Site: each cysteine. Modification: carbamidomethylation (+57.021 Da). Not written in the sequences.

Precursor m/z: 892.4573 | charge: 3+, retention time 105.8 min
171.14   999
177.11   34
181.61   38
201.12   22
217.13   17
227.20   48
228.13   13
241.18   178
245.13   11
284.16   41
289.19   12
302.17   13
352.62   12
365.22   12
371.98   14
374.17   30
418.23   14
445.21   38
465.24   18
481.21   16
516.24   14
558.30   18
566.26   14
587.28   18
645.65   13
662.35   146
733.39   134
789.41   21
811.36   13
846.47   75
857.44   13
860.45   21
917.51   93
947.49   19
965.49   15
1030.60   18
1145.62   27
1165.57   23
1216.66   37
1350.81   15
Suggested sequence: TSLYLAASASAEFFADIALAPFEAAK - secure
PTMs: none
Calculated mass: 2674.3530 Da
Matched intensity: 36%
Cleavages seen: 13 of 25
Precursor neutral mass: 2674.350 Da
Ions assigned: {"y2-NH3+": 201.12, "b3-H2O+": 284.16, "y3+": 289.19, "b3+": 302.17, "int PFE": 374.17, "y4+": 418.23, "int APFE": 445.21, "b4+": 465.24, "int FFAD": 481.21, "int PFEAA": 516.24, "y6+": 662.35, "y7+": 733.39, "b8-H2O+": 789.41, "y8+": 846.47, "b9-H2O+": 860.45, "y9+": 917.51, "b10-H2O+": 947.49, "b10+": 965.49, "y10+": 1030.60, "y11+": 1145.62, "b12+": 1165.57, "y12+": 1216.66}

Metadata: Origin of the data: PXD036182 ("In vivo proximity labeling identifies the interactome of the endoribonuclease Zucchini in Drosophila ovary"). Organism: Drosophila melanogaster. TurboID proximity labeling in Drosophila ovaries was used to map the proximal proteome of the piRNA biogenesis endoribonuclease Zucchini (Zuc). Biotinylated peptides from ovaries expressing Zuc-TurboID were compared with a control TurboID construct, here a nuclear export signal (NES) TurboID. Sample details: material: ovary; genotype: transgenic Zucchini-TurboID; treatment: bait: Zucchini-TurboID; extract: streptavidin-enriched biotinylated peptides. Proteins were subjected to digestion with trypsin. The spectra come from Orbitrap Eclipse, and fragmentation was by HCD.